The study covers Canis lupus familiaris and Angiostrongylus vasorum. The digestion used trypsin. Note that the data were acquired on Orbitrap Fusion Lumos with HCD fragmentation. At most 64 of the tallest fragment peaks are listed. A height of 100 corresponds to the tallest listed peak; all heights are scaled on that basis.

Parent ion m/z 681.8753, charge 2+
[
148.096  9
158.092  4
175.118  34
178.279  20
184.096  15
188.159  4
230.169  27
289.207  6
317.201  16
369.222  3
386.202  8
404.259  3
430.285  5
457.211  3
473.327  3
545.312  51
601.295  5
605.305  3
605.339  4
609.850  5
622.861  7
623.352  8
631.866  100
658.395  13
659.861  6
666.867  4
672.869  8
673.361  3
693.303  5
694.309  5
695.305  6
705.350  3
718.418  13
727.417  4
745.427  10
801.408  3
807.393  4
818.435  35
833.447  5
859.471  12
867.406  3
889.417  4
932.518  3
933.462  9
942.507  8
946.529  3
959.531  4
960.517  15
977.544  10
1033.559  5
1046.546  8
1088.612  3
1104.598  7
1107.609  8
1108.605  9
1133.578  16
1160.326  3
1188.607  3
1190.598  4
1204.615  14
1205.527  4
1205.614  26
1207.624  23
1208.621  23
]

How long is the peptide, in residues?
9 residues long.

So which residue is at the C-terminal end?
R, arginine.

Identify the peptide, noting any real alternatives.
[TMT6plex]-SLDLSNTK[Succinyl]R
How sure: 90%
Next best: -

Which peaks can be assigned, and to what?
175.118 is y1, 705.350 is y5, 818.435 is y6, 933.462 is y7, 1046.546 is y8, 317.201 is b1, 430.285 is b2, 545.312 is b3, 658.395 is b4, 745.427 is b5, 859.471 is b6, 960.517 is b7, 158.092 is y1-NH3, 386.202 is y2-NH3, 601.295 is y4-NH3, 801.408 is y6-NH3, 727.417 is b5-H2O, 942.507 is b7-H2O, 289.207 is a1, 932.518 is a7, 672.869 is precursor-H2O^2, 673.361 is precursor-NH3^2, 230.169 is intact tag

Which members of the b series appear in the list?
b1, b2, b3, b4, b5, b6 and b7.

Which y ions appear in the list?
y1, y5, y6, y7 and y8.

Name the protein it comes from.
C4a anaphylatoxin (LOC481722, A0A8P0PB17, Canis lupus), residues 520 to 528 (not unique: other genes encoding it, 1).

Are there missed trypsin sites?
It has none.